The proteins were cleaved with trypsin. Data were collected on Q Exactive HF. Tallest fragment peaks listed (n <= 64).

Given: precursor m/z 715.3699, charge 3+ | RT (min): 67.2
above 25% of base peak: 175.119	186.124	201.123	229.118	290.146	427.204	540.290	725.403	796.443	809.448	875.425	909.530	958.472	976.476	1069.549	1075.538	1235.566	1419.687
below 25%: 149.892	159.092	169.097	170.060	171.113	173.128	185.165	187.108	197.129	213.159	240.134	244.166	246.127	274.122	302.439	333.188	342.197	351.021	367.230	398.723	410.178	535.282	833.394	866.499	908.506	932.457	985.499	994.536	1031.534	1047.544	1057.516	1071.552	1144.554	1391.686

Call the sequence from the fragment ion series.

Precursor m/z = 715.3699, charge = 3+, neutral mass = 2143.088 Da.

y ladder, read from the C-terminal end, beginning with water plus a proton (19.018):
y1 175.119: +156.101 = R
y2 290.146: +115.027 = D
y3 427.204: +137.058 = H
y4 540.290: +113.086 = L/I
y5 725.403: +185.113 = K(+57.02)
y6 796.443: +71.040 = A
y7 909.530: +113.087 = L/I
y8 1069.549: +160.019 = C(+57.02)
The whole peptide (MH+) lies 1074.55 above the last y ion, matching residues left unassigned

b series, read from the N-terminus, starting from a proton (1.007):
b2 229.118: +228.111 = a gap (could be D + L/I, or E + V, or M + P, in either order)
b3 342.197: +113.079 = L/I
b? 875.425: +533.228 = residues left unassigned
b? 976.476: +101.051 = T
b? 1075.538: +99.062 = V
b? 1235.566: +160.028 = C(+57.02)
b? 1419.687: +184.121 = a gap (could be A + L/I, in either order)

From these steps alone: <gap 228.111>L<gap 533.228>TVC[Carbamidomethyl]LAK[Carbamidomethyl]LHDR. Mass does not tell L from I, so L stands for either.

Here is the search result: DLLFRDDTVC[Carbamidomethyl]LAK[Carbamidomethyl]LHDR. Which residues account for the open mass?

228.111 Da is DL, whose residues add up to 228.111.
533.228 Da is FRDD, whose residues add up to 533.223.
Its calculated mass is 2143.084 Da, and the precursor gives 2143.088.

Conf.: probable
Peak annotations:
796.443 y6
175.119 y1
540.290 y4
725.403 y5
1075.538 b9
201.123 a2
1069.549 y8
976.476 b8
427.204 y3
909.530 y7
229.118 b2
1235.566 b10
290.146 y2
958.472 b8-H2O
1419.687 b12
875.425 b7
535.282 y8^2
1047.544 a9
246.127 internal C[Carbamidomethyl]L-CO
1057.516 b9-H2O
274.122 internal C[Carbamidomethyl]L
985.499 b16^2
398.723 y6^2
410.178 y3-NH3
342.197 b3